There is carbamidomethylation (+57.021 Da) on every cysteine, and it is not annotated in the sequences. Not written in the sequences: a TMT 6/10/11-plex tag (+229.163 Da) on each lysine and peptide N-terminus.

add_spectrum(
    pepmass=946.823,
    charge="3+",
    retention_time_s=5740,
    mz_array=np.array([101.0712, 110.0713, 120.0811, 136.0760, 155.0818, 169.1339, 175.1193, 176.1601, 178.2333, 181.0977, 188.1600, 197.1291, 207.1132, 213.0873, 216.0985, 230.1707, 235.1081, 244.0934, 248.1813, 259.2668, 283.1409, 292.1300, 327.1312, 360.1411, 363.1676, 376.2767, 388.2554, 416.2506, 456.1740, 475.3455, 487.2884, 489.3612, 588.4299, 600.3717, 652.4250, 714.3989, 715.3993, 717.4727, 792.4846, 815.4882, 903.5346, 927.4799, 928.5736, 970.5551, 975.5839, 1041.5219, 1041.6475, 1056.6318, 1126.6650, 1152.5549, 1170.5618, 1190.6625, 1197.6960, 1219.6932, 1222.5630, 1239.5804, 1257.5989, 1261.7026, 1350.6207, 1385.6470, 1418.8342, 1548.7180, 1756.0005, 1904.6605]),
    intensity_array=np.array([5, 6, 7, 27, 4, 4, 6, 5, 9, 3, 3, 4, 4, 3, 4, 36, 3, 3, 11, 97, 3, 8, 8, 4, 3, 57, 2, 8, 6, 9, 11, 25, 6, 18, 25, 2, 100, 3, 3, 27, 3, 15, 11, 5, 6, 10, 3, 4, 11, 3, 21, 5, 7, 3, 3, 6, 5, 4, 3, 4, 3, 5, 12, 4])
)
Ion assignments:
mz,ion
376.2767,y1 +K
489.3612,y2 +I
652.4250,y3 +Y
815.4882,y4 +Y
928.5736,y5 +L
1056.6318,y6 +Q
1219.6932,y7 +Y
416.2506,b1 +W
487.2884,b2 +A
600.3717,b3 +L
715.3993,b4 +D
927.4799,b6 +PN(deam)
1041.5219,b7 +N
1170.5618,b8 +E
1257.5989,b9 +S
1385.6470,b10 +Q
1548.7180,b11 +Y
1152.5549,b8-H2O
1239.5804,b9-H2O
388.2554,a1
207.1132,int(YA-CO)
213.0873,int(DP)
216.0985,int(SQ)
235.1081,int(YA)
244.0934,int(NE)
292.1300,int(QY)
327.1312,int(PN(deam)N)
363.1676,int(QYA)
456.1740,int(PN(deam)NE)
101.0712,immonium Q
136.0760,immonium Y
230.1707,intact tag
Candidate peptides:
#1 WALDPN(deam)NESQYAYQLYYIK, 0.95
Formula: C128[13C]8H194N26[15N]2O38
Theoretical neutral mass: 2837.4318 Da
Matched intensity: 65%
Cleavages seen: 17 of 18
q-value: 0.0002
From protein: Oligopeptide-binding protein OppA (oppA, P24141)
Position in protein: 127-145
Taxon: Bacillus subtilis
Measured neutral mass: 2837.447 Da
Order not fixed by the main ion series: P5-N6

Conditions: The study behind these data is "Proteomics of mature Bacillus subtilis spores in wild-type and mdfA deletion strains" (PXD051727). organism=Bacillus subtilis PY79. Sample conditions: strain: PY79; material: mature spores; extract: high pH reversed-phase peptide fraction; fraction: 5. Enzymatic digestion was performed using trypsin. Measured on Orbitrap Fusion.